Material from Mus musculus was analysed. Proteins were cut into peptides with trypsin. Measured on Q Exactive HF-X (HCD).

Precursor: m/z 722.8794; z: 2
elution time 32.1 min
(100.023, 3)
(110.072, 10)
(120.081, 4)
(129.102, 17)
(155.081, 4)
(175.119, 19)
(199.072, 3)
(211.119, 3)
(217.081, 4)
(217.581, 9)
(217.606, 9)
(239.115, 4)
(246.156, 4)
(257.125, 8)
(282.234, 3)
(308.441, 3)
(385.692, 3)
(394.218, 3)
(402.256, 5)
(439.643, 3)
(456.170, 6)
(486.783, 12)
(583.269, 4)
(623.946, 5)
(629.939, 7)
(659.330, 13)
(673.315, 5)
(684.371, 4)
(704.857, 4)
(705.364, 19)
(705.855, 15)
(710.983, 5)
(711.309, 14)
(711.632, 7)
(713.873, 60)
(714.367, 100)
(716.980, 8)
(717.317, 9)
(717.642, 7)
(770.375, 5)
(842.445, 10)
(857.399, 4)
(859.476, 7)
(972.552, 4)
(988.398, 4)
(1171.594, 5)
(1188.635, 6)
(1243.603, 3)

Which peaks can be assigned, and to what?
  714.37 prec-NH3(2+)
  713.87 prec-H2O(2+)
  175.12 y1
  486.78 y9(2+)
  842.45 y8-NH3
  257.13 b2
  859.48 y8
  456.17 b4-NH3
  1188.64 y11
  673.32 b6
  402.26 y3
  217.08 int. SE
  239.12 b2-H2O
  972.55 y9
  246.16 y2
  199.07 int. SE-H2O

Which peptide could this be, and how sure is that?
QQSEISAAVERAR [0.99]

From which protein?
Protein PRRC2C (Prrc2c, Q3TLH4), residues 452 to 464.

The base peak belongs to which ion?
The peak at m/z 714.367 belongs to prec-NH3(2+), i.e. the whole peptide after loss of ammonia.